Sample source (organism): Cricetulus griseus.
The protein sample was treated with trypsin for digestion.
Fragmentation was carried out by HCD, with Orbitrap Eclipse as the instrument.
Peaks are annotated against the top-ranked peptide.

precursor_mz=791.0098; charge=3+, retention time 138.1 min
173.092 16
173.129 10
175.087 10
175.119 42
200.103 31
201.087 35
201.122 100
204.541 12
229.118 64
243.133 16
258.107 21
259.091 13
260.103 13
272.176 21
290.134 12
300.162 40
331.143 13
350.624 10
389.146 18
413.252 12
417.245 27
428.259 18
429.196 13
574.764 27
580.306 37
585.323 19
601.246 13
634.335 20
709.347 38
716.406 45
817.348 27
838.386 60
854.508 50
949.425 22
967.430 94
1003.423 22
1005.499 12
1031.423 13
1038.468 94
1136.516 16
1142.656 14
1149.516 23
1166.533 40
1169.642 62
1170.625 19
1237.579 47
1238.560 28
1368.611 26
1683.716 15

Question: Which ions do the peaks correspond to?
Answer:
int(AE-CO) 173.092
y1 175.119
int(AQ) 200.103
int(AE) 201.087
a2 201.122
b2 229.118
int(LE) 243.133
int(QE) 258.107
int(EE) 259.091
int(MAQ) 331.143
int(EMQ) 389.146
y3 417.245
b4 429.196
y9-H2O(2+) 574.764
y4 580.306
y5 709.347
b7 817.348
y6 838.386
y7-H2O 949.425
y7 967.430
b8 1003.423
y8 1038.468
y9-NH3 1149.516
y9 1166.533
y10 1237.579
y11 1368.611
y13 1683.716

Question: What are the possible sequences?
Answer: DLAEMQEWMAQAEEEYLER
Confidence: almost certain, 99%